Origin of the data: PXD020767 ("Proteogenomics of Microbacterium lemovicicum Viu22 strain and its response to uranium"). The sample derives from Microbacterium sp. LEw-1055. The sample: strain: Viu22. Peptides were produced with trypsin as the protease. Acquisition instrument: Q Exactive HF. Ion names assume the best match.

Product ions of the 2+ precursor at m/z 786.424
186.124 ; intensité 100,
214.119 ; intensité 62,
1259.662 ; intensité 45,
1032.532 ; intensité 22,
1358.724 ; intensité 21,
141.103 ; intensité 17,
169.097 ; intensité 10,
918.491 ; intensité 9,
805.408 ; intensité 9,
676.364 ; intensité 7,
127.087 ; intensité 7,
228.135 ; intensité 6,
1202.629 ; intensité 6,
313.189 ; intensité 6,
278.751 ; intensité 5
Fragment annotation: y6 at 676.364; y7 +E at 805.408; y8 +L at 918.491; y9 +N at 1032.532; y11 +GL at 1202.629; y12 +G at 1259.662; y13 +V at 1358.724; b2 +NV at 214.119; b3 +V at 313.189; a2 at 186.124; int LN at 228.135
Assignment: NVVGGLNLEEALTSR
Certainty: 99%
Not ruled out: none in contention
Chemical formula: C66H114N20O24; Bond coverage: 7 of 14; Order not shown by the fragments: N1-V2, G5-L6, E10-R15